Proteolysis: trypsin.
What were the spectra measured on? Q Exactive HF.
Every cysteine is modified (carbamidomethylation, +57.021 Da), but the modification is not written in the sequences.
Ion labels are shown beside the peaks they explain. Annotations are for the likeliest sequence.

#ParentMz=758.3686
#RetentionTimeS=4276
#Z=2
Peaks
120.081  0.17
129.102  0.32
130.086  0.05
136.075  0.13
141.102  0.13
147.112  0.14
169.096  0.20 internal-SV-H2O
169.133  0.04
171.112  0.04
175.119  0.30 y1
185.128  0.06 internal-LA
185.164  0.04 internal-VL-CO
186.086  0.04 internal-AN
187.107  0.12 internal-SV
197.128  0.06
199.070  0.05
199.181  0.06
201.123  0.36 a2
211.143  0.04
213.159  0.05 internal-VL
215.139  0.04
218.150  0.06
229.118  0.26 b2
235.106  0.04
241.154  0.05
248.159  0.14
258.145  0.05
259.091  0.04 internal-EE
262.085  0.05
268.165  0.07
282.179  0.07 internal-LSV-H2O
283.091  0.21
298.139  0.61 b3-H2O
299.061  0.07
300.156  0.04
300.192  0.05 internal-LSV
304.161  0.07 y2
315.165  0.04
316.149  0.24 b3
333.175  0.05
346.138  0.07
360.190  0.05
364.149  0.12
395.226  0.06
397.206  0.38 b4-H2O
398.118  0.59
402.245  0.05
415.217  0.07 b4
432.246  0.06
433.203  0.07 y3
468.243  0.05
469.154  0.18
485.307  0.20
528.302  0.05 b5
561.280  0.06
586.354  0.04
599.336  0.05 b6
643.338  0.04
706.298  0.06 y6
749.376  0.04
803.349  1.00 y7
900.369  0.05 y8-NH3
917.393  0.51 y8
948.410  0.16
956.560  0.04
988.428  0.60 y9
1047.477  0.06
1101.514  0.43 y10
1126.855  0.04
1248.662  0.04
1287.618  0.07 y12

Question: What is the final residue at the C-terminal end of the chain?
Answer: That is arginine (R).

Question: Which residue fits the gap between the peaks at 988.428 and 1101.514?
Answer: gap=113.086; residue=leucine or isoleucine (L/I); residue mass=113.084

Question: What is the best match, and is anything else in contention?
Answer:
#1 DLSVLANPGSEEER 0.99

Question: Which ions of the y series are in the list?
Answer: y1, y2, y3, y6, y7, y8, y9, y10 and y12.

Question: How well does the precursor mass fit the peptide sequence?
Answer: Theory gives m/z 758.3679; the error is then +0.9 ppm.